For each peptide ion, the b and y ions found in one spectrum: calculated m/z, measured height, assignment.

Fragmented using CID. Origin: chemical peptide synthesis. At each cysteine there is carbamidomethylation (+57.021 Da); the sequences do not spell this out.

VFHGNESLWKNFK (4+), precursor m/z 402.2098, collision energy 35
147.113 3 y1
179.445 1 y4³⁺
192.605 2 b3²⁺
204.616 1 y3²⁺
221.116 1 b4²⁺
241.471 2 y5³⁺
247.144 1 b2
268.663 4 y4²⁺
278.137 2 b5²⁺
279.166 1 y6³⁺
294.181 2 y2
308.176 5 y7³⁺
342.659 7 b6²⁺
351.191 2 y8³⁺
361.703 17 y5²⁺
384.203 24 b3
389.205 4 y9³⁺
408.212 11 y10³⁺
408.224 11 y3
418.245 15 y6²⁺
438.219 1 b11³⁺
441.224 1 b4
442.717 2 b8²⁺
453.898 70 y11³⁺
461.761 33 y7²⁺
487.242 3 b12³⁺
502.921 999 y12³⁺
526.282 18 y8²⁺
535.756 1 b9²⁺
536.319 12 y4
555.267 5 b5
583.304 7 y9²⁺
599.804 3 b10²⁺
611.814 76 y10²⁺
656.825 5 b11²⁺
680.344 7 y11²⁺
684.310 3 b6
722.398 9 y5
730.359 1 b12²⁺
771.342 3 b7
835.482 1 y6
884.426 2 b8
922.515 1 y7
1070.505 1 b9

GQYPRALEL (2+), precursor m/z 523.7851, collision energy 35
186.087 279 b2
261.145 89 y2
301.656 1 b5²⁺
337.174 1 b6²⁺
349.151 386 b3
374.229 18 y3
393.716 32 b7²⁺
431.245 210 y7²⁺
445.266 45 y4
446.203 14 b4
458.238 671 b8²⁺
495.274 14 y8²⁺
601.367 36 y5
602.305 41 b5
673.342 42 b6
698.420 999 y6
786.426 393 b7
861.483 641 y7
915.468 322 b8
989.541 1 y8

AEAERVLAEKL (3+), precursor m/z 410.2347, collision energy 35
132.102 2 y1
195.123 1 y3²⁺
201.087 106 b2
230.642 2 y4²⁺
260.197 5 y2
272.124 8 b3
279.138 8 b5²⁺
287.184 14 y5²⁺
328.672 20 b6²⁺
336.718 2 y6²⁺
385.214 33 b7²⁺
389.239 9 y3
401.167 12 b4
414.769 3 y7²⁺
420.732 3 b8²⁺
460.277 64 y4
479.290 40 y8²⁺
485.254 1 b9²⁺
514.809 999 y9²⁺
549.301 5 b10²⁺
557.268 4 b5
573.361 17 y5
579.330 71 y10²⁺
656.336 13 b6
672.429 2 y6
769.420 7 b7
828.530 1 y7
840.457 1 b8
969.500 1 b9

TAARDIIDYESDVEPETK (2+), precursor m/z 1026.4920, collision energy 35
377.203 5 y3
400.230 6 b4
474.256 450 y4
510.261 5 b9²⁺
515.257 51 b5
517.238 13 y9²⁺
574.783 10 b10²⁺
603.298 65 y5
618.299 3 b11²⁺
628.341 31 b6
656.283 7 y11²⁺
702.367 195 y6
725.346 16 b13²⁺
741.425 115 b7
769.367 9 y13²⁺
817.394 46 y7
838.394 35 b15²⁺
856.452 841 b8
904.426 180 y8
940.450 19 y16²⁺
953.439 36 b17²⁺
1019.516 29 b9
1033.468 31 y9
1148.558 183 b10
1196.532 537 y10
1235.590 33 b11
1311.559 95 y11
1350.617 412 b12
1424.643 34 y12
1449.686 188 b13
1537.727 61 y13
1578.728 999 b14
1652.754 18 y14
1675.781 5 b15
1804.824 130 b16
1808.855 4 y15
1905.871 27 b17

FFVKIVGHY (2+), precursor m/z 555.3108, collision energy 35
182.081 37 y1
238.119 5 y4²⁺
294.661 55 y5²⁺
295.144 832 b2
318.199 5 b5²⁺
319.140 156 y2
358.708 68 y6²⁺
376.162 356 y3
394.213 183 b3
396.244 2 b7²⁺
408.242 293 y7²⁺
464.774 999 b8²⁺
475.230 379 y4
481.777 303 y8²⁺
522.307 74 b4
588.314 576 y5
635.392 275 b5
716.409 768 y6
734.460 317 b6
791.481 214 b7
815.477 904 y7
928.540 135 b8
962.546 41 y8

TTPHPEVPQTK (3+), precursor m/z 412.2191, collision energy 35
147.113 3 y1
203.103 101 b2
219.111 1 b4²⁺
237.140 2 y4²⁺
248.160 1 y2
286.674 1 y5²⁺
300.155 1 b3
332.158 1 b6²⁺
351.195 3 y6²⁺
399.721 84 y7²⁺
430.219 2 b8²⁺
437.214 9 b4
468.251 6 y8²⁺
473.272 10 y4
516.777 999 y9²⁺
534.267 2 b5
544.772 2 b10²⁺
567.301 11 y10²⁺
572.340 80 y5
663.310 1 b6
701.383 1 y6
762.378 1 b7
798.436 22 y7
935.495 1 y8
987.489 1 b9

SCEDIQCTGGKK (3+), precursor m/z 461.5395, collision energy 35
147.113 10 y1
195.129 10 y4²⁺
245.653 10 y5²⁺
248.070 127 b2
275.208 5 y2
325.668 27 y6²⁺
332.229 9 y3
377.113 34 b3
389.251 37 y4
389.697 37 y7²⁺
446.239 238 y8²⁺
490.298 30 y5
492.139 52 b4
503.753 144 y9²⁺
568.274 999 y10²⁺
605.224 53 b5
618.753 16 b11²⁺
648.290 109 y11²⁺
650.329 66 y6
733.282 14 b6
778.388 7 y7
891.472 3 y8
893.313 4 b7
994.360 3 b8
1006.499 1 y9
1108.403 1 b10

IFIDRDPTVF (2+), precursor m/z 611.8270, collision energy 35
261.160 128 b2
265.155 108 y2
323.190 2 b5²⁺
366.202 13 y3
374.244 45 b3
425.209 23 y7²⁺
429.229 115 b7²⁺
463.255 249 y4
481.751 47 y8²⁺
489.271 21 b4
529.287 999 b9²⁺
555.285 104 y9²⁺
578.282 44 y5
645.372 63 b5
734.383 33 y6
760.399 141 b6
849.410 104 y7
857.452 8 b7
958.499 196 b8
962.494 285 y8
1057.568 107 b9
1109.563 14 y9